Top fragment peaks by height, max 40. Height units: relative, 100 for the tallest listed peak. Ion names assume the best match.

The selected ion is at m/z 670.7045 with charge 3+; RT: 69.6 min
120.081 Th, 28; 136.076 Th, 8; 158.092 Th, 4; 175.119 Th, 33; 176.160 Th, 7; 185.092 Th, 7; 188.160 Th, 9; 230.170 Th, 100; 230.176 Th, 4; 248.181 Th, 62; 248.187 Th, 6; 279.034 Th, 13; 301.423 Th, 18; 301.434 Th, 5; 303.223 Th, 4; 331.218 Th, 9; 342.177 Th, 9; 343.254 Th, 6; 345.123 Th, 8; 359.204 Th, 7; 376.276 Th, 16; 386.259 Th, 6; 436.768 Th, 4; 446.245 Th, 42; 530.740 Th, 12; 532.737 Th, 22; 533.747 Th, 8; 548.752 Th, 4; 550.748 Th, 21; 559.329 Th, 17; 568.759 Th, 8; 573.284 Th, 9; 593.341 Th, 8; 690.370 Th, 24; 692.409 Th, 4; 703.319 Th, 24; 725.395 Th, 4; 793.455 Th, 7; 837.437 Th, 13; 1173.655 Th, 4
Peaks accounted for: immonium F at 120.081 | y1-NH3 at 158.092 | y1 at 175.119 | intact tag at 230.170 | a1 at 303.223 | b1 at 331.218 | y3-NH3 at 342.177 | int. PC(cam)S at 345.123 | y3 at 359.204 | b2 at 446.245 | b3 at 559.329 | b4 at 690.370 | y6 at 703.319 | b5 at 837.437 | y8 at 1173.655
Match: (tmt)-TDLMFLK(tmt)PC(cam)SPSR (0.95)
Modifications: a TMT 6/10/11-plex tag on the N-terminus, a TMT 6/10/11-plex tag on K7 and carbamidomethylation on C9
Elemental formula: C83[13C]8H150N20[15N]2O24S2
Monoisotopic mass: 2009.0844 Da
Precursor mass error: +3.6 ppm
Share of listed intensity explained: 54%
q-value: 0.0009
Source protein: MKIAA1400 protein (Pcdh10, Q80TE2)
Taxon: Mus musculus
Precursor neutral mass: 2009.092 Da

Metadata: Derived from Mus musculus. Insoluble proteome of hippocampus from 12-month-old wild-type and N40K transgenic mice (splicing-related Alzheimer's disease model) was profiled to find protein changes in insoluble fractions. Samples were TMT-multiplexed and fractionated by basic pH reverse-phase chromatography before LC-MS/MS. Digestion was done with trypsin. Data were collected with HCD fragmentation on Q Exactive HF.